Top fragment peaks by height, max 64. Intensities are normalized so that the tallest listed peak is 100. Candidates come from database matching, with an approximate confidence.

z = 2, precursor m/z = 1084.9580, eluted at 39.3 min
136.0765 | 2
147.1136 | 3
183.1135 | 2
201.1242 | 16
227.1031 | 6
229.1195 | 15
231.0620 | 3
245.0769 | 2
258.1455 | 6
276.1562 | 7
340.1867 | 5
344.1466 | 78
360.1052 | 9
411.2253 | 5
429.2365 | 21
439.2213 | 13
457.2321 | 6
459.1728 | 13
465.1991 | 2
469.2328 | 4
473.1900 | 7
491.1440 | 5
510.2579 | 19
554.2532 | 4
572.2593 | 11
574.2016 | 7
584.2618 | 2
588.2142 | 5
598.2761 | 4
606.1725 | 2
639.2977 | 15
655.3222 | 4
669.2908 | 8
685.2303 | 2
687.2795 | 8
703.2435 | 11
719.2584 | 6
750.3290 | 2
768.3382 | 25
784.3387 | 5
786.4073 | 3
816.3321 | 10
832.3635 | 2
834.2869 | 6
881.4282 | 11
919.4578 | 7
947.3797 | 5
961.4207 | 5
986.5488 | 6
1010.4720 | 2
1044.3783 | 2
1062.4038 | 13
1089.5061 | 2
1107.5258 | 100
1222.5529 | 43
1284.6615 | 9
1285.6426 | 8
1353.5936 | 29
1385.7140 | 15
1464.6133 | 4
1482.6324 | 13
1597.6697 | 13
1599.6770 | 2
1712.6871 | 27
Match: LDDIDDEMDPEIEEAYEK
Est. probability: 0.99
Precursor error: +1.1 ppm; Protein match: Polyadenylate-binding protein-interacting protein 1 (PAIP1, Q9H074); Location: 451-468; Order not shown by the fragments: L1-D2
Identified fragments: 136.08 (imm(Y)), 147.11 (y(1)), 201.12 (a(2)), 227.10 (int. PE), 229.12 (b(2)), 231.06 (int. DD), 245.08 (int. DE), 258.15 (y(2)-H2O), 276.16 (y(2)), 340.19 (int. PEI), 344.15 (b(3)), 360.11 (int. DDE), 429.24 (a(4)), 439.22 (y(3)), 457.23 (b(4)), 459.17 (int. DDID), 469.23 (int. PEIE), 473.19 (int. IDDE), 491.14 (int. DDEM), 510.26 (y(4)), 572.26 (b(5)), 598.28 (int. PEIEE), 639.30 (y(5)), 687.28 (b(6)), 750.33 (y(6)-H2O), 768.34 (y(6)), 816.33 (b(7)), 881.43 (y(7)), 947.38 (b(8)), 1010.47 (y(8)), 1044.38 (b(9)-H2O), 1062.40 (b(9)), 1089.51 (y(9)-H2O), 1107.53 (y(9)), 1222.55 (y(10)), 1353.59 (y(11)), 1464.61 (y(12)-H2O), 1482.63 (y(12)), 1597.67 (y(13)), 1712.69 (y(14))

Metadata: The analysed material came from Homo sapiens. Fragmentation | HCD.